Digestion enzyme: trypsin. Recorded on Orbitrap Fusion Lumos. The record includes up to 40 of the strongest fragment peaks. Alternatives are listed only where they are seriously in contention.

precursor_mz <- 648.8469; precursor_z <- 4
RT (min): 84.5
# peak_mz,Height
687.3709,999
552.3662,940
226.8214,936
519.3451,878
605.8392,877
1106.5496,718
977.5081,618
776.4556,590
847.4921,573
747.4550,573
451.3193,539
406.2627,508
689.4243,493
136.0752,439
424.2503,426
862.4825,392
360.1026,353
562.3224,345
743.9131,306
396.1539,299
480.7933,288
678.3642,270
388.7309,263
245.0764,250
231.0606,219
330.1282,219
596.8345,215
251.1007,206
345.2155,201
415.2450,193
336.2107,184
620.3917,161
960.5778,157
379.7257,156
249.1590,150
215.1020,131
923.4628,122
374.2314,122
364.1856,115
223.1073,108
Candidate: (+304.21)-TIEVDDELYSYIASHTK(+304.21)
Certainty: secure
Mods: a TMTpro tag on the N-terminus and a TMTpro tag on K17
Monoisotopic mass: 2591.3616 Da
Precursor error: -1.2 ppm
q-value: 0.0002
Observed mass: 2591.358 Da
Stretches of unproven order: E3-V4
Peaks accounted for: y1 (451.3193) | y2 (552.3662) | y3 (689.4243) | y3++ (345.2155) | y4 (776.4556) | y4++ (388.7309) | y5 (847.4921) | y5++ (424.2503) | y6 (960.5778) | y6++ (480.7933) | y7++ (562.3224) | y8++ (605.8392) | y9++ (687.3709) | y10++ (743.9131) | y13++ (923.4628) | b1 (406.2627) | b2 (519.3451) | b4 (747.4550) | b5 (862.4825) | b6 (977.5081) | b7 (1106.5496) | y3-H2O++ (336.2107) | y4-H2O++ (379.7257) | y5-H2O++ (415.2450) | y8-H2O++ (596.8345) | y9-H2O++ (678.3642) | a3 (620.3917) | internal-VD (215.1020) | internal-YS-CO (223.1073) | internal-DD (231.0606) | internal-DE (245.0764) | internal-YS (251.1007) | internal-VDD (330.1282) | internal-DDE (360.1026) | internal-LYS (364.1856) | Imm-Y (136.0752)